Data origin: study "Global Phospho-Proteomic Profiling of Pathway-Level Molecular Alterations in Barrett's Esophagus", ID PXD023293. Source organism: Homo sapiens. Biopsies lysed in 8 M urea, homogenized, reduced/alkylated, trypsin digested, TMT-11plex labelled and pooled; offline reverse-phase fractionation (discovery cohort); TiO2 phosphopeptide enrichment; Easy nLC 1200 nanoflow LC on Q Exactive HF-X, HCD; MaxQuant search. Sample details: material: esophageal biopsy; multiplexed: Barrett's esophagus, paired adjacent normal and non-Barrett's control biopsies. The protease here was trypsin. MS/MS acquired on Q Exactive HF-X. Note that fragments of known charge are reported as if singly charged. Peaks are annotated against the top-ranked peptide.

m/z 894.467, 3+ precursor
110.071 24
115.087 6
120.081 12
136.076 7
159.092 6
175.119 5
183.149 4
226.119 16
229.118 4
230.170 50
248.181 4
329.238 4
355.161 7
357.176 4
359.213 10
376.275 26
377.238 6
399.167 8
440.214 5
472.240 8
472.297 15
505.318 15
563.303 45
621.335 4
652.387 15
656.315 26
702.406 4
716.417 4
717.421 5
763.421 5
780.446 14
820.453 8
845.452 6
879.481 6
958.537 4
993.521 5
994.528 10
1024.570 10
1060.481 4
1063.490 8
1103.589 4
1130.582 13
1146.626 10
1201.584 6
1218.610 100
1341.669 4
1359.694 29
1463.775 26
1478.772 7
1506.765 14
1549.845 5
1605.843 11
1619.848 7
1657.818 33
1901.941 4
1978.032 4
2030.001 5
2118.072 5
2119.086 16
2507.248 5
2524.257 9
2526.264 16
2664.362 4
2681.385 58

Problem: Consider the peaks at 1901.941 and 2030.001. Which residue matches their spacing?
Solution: The two peaks differ by 128.060; this matches glutamine (Q), residue mass 128.059.

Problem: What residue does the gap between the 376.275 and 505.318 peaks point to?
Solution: That is a gap of 129.043, so it matches glutamate (E) (residue mass 129.043).

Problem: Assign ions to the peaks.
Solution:
- y(1) +K[+229.1629], 376.275
- y(2) +E, 505.318
- y(3) +F, 652.387
- y(4) +Q, 780.446
- y(6) +MI, 1024.570
- y(10), 1463.775
- y(15), 2119.086
- b(1) +[+229.1629]-F, 377.238
- b(3) +AD, 563.303
- b(5) +TR, 820.453
- b(7) +PW, 1103.589
- b(8) +D, 1218.610
- b(12), 1657.818
- b(14) +MI, 1901.941
- b(15) +Q, 2030.001
- y(4)-NH3, 763.421
- b(8)-NH3, 1201.584
- parent, 2681.385
- internal PWD, 399.167
- internal DPLN, 440.214
- imm(F), 120.081
- imm(W), 159.092
- whole tag, 230.170

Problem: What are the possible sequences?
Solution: [+229.1629]-FADTRPWDPLNDMIQFEK[+229.1629] (prob. 99%)